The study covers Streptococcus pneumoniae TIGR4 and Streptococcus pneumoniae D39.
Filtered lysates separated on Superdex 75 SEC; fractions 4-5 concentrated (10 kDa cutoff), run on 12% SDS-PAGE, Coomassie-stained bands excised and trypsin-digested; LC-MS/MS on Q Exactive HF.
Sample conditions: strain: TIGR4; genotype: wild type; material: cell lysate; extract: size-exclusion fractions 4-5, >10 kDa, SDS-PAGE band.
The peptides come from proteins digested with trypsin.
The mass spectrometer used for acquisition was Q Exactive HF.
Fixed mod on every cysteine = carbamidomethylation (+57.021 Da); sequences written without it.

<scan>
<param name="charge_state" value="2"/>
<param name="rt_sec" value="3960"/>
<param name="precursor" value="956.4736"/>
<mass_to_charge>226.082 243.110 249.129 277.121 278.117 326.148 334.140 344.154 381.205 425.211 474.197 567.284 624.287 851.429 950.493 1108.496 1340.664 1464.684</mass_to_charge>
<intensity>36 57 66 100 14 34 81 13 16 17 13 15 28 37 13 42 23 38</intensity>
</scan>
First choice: NQTVEFDKVNIGGESFK
ID confidence: 0.90
Lower-ranked matches: none in contention
Elemental formula: C84H130N22O29
Mass error: -2.5 ppm
From protein: Cell wall-associated serine protease PrtA (prtA, A0A0H2ZRA8)
Protein positions: 449-465
Ion assignments:
- 567.284: y5
- 624.287: y6
- 851.429: y8
- 950.493: y9
- 1340.664: y12
- 243.110: b2
- 344.154: b3
- 226.082: b2-NH3
- 326.148: b3-H2O
- 425.211: b4-H2O
- 277.121: int EF